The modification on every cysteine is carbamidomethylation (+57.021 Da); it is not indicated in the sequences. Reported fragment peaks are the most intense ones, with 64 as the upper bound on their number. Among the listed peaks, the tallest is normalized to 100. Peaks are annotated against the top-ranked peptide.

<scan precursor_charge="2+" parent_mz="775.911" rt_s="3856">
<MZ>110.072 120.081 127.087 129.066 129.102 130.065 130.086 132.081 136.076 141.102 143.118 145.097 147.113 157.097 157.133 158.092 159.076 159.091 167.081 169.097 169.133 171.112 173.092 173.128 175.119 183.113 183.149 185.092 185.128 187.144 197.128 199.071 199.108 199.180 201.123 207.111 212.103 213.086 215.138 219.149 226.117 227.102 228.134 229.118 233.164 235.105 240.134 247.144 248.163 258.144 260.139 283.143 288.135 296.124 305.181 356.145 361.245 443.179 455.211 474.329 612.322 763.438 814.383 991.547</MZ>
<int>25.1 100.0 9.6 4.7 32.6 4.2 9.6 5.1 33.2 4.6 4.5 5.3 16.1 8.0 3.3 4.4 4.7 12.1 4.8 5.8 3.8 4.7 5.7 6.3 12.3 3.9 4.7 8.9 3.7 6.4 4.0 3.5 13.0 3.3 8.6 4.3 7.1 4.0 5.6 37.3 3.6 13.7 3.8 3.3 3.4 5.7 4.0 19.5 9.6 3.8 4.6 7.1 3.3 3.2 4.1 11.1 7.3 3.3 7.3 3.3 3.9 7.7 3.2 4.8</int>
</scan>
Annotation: 120.081 = immonium F, 129.102 = y1-H2O, 130.086 = y1-NH3, 147.113 = y1, 219.149 = a2, 240.134 = int VSA-H2O, 247.144 = b2, 248.163 = y2, 258.144 = int VSA, 356.145 = int PEE, 361.245 = y3, 443.179 = int SPEE, 455.211 = int PEEV, 474.329 = y4, 763.438 = y7, 991.547 = y9
Candidate peptides:
1) VFSPEEVSAMILTK 99%
Modifications: none | Elemental formula: C70H115N15O22S | Explained intensity: 47% | Cleavages seen: 7 of 13 | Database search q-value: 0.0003 | Measured neutral mass: 1549.807 Da | Stretches of unproven order: V1-F2, S3-E5, E6-V7, S8-M10

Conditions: The digesting enzyme was trypsin. These are HCD spectra.